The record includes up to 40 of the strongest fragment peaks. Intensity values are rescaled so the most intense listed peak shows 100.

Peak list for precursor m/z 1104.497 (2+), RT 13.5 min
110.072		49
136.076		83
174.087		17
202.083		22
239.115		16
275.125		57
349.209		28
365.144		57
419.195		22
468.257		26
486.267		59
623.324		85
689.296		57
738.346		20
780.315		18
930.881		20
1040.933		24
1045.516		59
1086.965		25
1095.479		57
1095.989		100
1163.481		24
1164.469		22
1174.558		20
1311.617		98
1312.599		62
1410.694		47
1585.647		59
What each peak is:
349.21  y3
486.27  y4
623.32  y5
738.35  y6
1045.52  y9
1174.56  y10
1311.62  y11
1410.69  y12
202.08  b2
365.14  b3
1163.48  b10
1585.65  b14
468.26  y4-H2O
174.09  a2
1095.48  prec-H2O++
1095.99  prec-NH3++
239.12  int. HT
275.13  int. HH
110.07  imm(H)
136.08  imm(Y)
Top candidate: NSYSC[Carbamidomethyl]SVVHEGLHN[Deamidated]HHTTK - near certain, 98%
Modifications: carbamidomethylation on C5 and deamidation on N14 | Molecular formula: C92H138N30O32S | Backbone bonds with an ion: 10 of 18 | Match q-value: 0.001 | Neutral mass: 2206.979 Da

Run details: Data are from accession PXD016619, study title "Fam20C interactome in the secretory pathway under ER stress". Organism of origin: Homo sapiens. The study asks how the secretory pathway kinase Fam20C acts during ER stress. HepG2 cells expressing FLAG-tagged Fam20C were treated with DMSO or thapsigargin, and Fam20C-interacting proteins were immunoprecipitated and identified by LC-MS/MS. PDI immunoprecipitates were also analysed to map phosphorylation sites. The peptides result from digestion with trypsin. The spectra come from Q Exactive, and fragmentation was by HCD.